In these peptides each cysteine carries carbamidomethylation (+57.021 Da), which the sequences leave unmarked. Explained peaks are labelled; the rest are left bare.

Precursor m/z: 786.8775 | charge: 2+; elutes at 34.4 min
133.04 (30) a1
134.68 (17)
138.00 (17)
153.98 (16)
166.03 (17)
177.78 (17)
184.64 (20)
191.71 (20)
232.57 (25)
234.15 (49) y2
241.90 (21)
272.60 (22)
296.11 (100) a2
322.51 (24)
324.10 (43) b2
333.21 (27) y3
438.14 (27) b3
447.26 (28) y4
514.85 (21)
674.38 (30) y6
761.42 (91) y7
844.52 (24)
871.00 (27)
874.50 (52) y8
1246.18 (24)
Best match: CYNNFISNINVSK
Probability: 99%
Alternative assignments: none close
Modified residues: only the fixed ones
Chemical formula: C68H105N19O22S
Theoretical neutral mass: 1571.7402 Da
Intensity explained: 60%
Bond coverage: 8 of 12
From protein: Secretion system C-terminal sorting domain-containing protein (Fjoh_1188, A5FKP5)
Organism: Flavobacterium johnsoniae
Measured neutral mass: 1571.740 Da

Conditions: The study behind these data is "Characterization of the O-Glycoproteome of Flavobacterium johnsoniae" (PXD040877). Sample origin: Flavobacterium johnsoniae UW101. Proteolysis was carried out with trypsin. Data acquired on Orbitrap Fusion Lumos.